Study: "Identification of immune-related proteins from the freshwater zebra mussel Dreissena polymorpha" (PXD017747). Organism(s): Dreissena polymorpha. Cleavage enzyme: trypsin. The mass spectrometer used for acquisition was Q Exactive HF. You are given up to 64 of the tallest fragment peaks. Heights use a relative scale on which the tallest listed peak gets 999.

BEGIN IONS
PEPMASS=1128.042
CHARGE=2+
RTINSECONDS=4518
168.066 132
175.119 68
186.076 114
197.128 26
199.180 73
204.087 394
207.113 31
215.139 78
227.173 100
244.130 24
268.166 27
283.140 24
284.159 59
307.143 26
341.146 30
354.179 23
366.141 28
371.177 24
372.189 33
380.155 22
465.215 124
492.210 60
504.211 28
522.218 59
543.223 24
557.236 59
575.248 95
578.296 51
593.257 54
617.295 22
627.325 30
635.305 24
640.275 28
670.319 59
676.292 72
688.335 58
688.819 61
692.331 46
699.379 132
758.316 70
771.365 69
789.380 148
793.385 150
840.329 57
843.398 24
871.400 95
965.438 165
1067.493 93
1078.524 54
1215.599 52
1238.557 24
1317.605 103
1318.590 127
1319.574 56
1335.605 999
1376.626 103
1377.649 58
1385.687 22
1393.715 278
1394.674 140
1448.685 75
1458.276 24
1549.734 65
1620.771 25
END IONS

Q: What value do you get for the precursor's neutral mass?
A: 2254.069 Da, found by subtracting 1.00728 from the m/z and multiplying the difference by 2.

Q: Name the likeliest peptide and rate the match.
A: ITSFGEATIPC[Carbamidomethyl]IGDTNIGTC[Carbamidomethyl]K
P(correct): 0.99

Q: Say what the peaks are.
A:
197.128  b2-H2O
215.139  b2
284.159  b3-H2O
307.143  y2
371.177  IPC[Carbamidomethyl] internal
465.215  y4
543.223  PC[Carbamidomethyl]IGD internal
578.296  y5
617.295  b6-H2O
635.305  b6
688.335  b7-H2O
692.331  y6
789.380  b8-H2O
793.385  y7
965.438  y9
1078.524  y10
1238.557  y11
1317.605  y12-H2O
1318.590  y12-NH3
1335.605  y12
1448.685  y13
1549.734  y14
1620.771  y15

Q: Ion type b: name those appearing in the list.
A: b2 and b6.

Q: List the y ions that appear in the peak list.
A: y2, y4, y5, y6, y7, y9, y10, y11, y12, y13, y14 and y15.